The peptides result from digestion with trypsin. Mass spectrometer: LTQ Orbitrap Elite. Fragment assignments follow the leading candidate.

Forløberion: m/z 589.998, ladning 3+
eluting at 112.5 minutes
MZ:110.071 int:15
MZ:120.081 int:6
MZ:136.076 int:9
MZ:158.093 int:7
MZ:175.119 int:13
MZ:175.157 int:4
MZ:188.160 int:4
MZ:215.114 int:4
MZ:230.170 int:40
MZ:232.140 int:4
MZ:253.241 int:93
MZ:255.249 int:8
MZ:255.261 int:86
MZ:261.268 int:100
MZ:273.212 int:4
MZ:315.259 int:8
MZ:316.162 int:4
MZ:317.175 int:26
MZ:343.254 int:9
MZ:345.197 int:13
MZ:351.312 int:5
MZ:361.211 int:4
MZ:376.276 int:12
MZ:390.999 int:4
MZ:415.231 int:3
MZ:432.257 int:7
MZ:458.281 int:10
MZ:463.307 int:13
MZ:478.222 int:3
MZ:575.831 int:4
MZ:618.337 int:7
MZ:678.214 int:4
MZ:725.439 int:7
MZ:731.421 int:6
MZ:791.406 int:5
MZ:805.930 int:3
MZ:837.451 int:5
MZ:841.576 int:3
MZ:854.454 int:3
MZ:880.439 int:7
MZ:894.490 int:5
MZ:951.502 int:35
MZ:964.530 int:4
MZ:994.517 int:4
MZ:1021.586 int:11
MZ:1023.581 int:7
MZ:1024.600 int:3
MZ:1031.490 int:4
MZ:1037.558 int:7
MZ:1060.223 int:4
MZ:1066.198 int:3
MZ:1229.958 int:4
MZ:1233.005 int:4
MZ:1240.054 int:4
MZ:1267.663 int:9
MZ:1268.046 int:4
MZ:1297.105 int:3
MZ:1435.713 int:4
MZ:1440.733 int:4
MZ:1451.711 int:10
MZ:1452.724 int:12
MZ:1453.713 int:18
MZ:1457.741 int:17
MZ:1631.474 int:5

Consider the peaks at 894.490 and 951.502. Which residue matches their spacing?
The two peaks differ by 57.012; this matches glycine (G), residue mass 57.021.

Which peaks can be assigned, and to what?
175.119 → y1
232.140 → y2
432.257 → y4
618.337 → y5
731.421 → y6
894.490 → y7
951.502 → y8
345.197 → b1
1037.558 → b5
575.831 → b6^2
158.093 → y1-17
215.114 → y2-17
316.162 → y3-17
415.231 → y4-17
136.076 → Y immonium
230.170 → tag ion

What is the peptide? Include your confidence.
(+229.16)-DK(+229.16)DGYIWVTGR
Reliability: very strong